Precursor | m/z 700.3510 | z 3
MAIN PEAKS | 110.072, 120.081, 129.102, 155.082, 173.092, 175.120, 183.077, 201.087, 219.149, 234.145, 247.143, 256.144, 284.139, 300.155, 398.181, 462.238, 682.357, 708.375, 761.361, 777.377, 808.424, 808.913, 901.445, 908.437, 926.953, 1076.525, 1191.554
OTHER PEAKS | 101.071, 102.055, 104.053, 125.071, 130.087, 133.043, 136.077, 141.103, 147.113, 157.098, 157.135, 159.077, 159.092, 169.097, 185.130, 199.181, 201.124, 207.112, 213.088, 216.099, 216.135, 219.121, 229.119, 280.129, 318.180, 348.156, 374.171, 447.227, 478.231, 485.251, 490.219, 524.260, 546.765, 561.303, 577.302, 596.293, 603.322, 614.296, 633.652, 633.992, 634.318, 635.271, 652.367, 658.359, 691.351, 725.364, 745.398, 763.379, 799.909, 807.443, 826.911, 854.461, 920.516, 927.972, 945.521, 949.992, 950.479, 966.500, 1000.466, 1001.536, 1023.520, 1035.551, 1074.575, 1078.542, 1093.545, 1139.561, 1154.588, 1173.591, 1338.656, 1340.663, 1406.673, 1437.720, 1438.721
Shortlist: {"VFAEVFSKDPAFFEFYR": "99%"}
Molecular formula: C104H139N21O26
Calculated monoisotopic mass: 2098.0200 Da
Bonds covered: 13 of 16
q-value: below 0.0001
Peak labels:
120.08: imm. F
219.15: a2
1076.53: y8
247.14: b2
761.36: y5
1191.55: y9
908.44: y6
926.95: y15^2
777.38: y12^2
300.16: int. AEV
175.12: y1
447.23: b4
102.06: imm. E
614.30: y4
136.08: imm. Y
596.29: y4-H2O
478.23: int. FSKD
485.25: y3
318.18: b3
1338.66: b12
1000.47: y16^2
1023.52: b9
826.91: y13^2
348.16: int. FAE
1406.67: y11
1173.59: b11-H2O

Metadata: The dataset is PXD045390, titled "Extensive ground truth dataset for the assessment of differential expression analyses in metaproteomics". Protease for the digest: trypsin. Instrument: Orbitrap Exploris 480, HCD.